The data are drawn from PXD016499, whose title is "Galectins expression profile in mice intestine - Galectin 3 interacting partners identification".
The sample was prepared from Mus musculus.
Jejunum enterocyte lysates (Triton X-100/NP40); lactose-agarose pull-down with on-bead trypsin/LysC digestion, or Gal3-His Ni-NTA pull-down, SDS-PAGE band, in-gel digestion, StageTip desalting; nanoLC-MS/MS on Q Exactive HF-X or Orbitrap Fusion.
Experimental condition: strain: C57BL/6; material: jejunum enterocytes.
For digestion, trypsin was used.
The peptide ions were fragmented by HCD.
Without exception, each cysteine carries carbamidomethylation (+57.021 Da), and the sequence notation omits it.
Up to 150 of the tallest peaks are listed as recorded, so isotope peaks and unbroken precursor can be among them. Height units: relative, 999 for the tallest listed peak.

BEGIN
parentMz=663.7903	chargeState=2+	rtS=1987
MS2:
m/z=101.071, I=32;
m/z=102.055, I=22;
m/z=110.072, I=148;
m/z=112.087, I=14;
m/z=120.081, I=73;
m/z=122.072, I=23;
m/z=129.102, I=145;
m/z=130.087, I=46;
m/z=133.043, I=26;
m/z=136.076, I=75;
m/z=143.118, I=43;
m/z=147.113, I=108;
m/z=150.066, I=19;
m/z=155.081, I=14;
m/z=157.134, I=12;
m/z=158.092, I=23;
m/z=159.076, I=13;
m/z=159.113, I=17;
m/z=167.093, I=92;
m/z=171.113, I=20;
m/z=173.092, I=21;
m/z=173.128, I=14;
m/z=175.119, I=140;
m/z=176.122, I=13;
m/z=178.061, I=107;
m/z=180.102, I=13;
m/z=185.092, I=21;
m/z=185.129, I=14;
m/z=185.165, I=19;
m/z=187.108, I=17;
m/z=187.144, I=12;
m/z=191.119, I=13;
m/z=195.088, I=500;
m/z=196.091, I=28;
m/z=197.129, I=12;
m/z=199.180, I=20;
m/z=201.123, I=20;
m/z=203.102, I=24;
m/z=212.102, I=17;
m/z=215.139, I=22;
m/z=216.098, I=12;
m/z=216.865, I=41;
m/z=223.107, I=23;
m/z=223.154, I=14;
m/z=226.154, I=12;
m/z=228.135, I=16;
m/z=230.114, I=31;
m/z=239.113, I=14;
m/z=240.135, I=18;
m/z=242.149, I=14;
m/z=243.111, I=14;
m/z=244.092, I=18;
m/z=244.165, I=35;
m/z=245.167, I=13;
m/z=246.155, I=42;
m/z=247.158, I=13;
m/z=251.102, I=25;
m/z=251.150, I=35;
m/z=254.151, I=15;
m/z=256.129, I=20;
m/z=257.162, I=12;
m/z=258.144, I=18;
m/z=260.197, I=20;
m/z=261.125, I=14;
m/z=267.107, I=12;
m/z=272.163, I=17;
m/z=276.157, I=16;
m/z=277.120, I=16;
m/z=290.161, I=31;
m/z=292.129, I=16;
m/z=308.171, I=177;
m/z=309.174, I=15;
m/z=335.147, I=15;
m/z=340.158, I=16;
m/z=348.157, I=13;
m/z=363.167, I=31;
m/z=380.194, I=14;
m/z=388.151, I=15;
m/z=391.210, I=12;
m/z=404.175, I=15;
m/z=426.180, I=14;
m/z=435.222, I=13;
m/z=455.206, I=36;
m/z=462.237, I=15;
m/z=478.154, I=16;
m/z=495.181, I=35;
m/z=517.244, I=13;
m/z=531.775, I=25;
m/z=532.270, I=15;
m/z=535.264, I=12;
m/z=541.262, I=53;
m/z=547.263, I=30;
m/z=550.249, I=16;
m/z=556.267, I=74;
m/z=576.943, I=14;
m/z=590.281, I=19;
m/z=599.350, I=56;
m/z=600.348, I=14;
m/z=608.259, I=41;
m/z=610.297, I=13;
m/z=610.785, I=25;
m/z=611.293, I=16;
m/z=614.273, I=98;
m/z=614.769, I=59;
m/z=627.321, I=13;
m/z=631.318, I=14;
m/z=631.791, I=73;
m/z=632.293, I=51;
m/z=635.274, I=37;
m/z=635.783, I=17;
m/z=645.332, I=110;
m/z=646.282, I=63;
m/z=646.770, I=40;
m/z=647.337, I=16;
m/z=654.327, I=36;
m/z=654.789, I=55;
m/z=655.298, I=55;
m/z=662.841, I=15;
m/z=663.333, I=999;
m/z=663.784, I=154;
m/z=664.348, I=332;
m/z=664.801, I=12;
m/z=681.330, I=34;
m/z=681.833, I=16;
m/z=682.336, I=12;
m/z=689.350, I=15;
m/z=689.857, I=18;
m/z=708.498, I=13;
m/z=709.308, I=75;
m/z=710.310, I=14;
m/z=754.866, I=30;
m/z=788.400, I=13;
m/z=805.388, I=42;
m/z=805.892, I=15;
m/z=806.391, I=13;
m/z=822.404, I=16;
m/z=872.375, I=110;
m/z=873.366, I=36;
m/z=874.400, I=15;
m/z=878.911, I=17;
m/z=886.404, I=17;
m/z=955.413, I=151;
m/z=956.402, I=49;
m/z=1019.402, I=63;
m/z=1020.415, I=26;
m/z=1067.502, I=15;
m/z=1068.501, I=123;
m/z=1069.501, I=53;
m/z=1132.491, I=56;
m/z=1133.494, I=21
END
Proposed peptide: GHLM(ox)YTLCCR (prob. 0.99)
Mods: oxidation on M4
Formula: C54H87N17O16S3
Mass error: -1.4 ppm
Share of listed intensity explained: 34%
Bond coverage: 9 of 9
Peak annotations: immonium H (110.07) | immonium R-NH3 (112.09) | immonium C(cam) (133.04) | immonium Y (136.08) | y1-NH3+ (158.09) | a2+ (167.09) | y1+ (175.12) | y1+ isotope (176.12) | b2+ (195.09) | b2+ isotope (196.09) | b3-H2O+ (290.16) | b3+ (308.17) | b3+ isotope (309.17) | y2+ (335.15) | b4-CH4SO+ (391.21) | b4+ (455.21) | y3-NH3+ (478.15) | y3+ (495.18) | y4+ (608.26) | parent-CH4SO++ (631.79) | parent-CH4SO++ isotope (632.29) | y9++ (635.27) | parent-H2O++ (654.79) | parent++ (663.78) | y5+ (709.31) | y5+ isotope (710.31) | y6+ (872.38) | y7-CH4SO+ (955.41) | y7+ (1019.40) | y8+ (1132.49) | y8+ isotope (1133.49)